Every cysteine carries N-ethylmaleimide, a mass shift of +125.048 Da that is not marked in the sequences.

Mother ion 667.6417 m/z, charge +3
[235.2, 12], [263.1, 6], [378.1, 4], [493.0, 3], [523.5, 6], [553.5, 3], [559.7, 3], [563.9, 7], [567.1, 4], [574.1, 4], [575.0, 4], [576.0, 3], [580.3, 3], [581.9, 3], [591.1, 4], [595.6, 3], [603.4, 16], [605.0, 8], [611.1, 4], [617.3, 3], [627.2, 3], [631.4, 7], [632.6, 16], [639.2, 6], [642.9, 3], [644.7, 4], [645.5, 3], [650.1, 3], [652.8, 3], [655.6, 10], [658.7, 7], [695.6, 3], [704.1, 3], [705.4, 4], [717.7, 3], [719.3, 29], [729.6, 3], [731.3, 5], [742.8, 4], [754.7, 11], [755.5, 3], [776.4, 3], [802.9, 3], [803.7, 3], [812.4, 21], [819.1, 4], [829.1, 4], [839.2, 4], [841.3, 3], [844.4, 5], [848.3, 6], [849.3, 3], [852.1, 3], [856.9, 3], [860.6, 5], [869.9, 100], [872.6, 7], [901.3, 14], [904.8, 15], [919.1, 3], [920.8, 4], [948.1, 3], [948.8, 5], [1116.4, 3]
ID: DFDDAVEQAVWLEHGNR [90%]
Formula: C87H125N25O30 | Explained intensity: 44% | Bonds covered: 5 of 16 | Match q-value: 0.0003 | Neutral mass: 1999.903 Da
Identified fragments: a2 (235.2), b2 (263.1), b3 (378.1), y12 2+ (719.3), y13 2+ (754.7), y14 2+ (812.4), b15 2+ (856.9), y15 2+ (869.9), b16-H2O 2+ (904.8)

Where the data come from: Peptides were produced with trypsin as the protease. Acquisition details: instrument Orbitrap Fusion Lumos, fragmentation CID. Expect fragment mass errors of up to 0.5 m/z.